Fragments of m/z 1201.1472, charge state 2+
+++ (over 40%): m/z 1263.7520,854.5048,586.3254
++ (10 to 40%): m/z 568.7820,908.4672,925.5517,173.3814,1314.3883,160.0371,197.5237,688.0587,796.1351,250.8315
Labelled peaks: 854.5048 y8+; 925.5517 y9+ +A; 1263.7520 y12+ +PQI
Shortlist:
* YVTSNNIFAQPQIAPAQAVLQK, probability 0.60
* another sequence or form, probability 0.40
Neutral mass: 2400.280 Da

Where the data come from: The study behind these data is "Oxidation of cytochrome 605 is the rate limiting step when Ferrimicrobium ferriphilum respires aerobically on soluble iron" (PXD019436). Sample organism: Ferrimicrobium acidiphilum DSM 19497. The sample: strain: DSM 19497; material: cells. The sample was digested using trypsin. Instrument used: Orbitrap Fusion. Fragmentation used: HCD.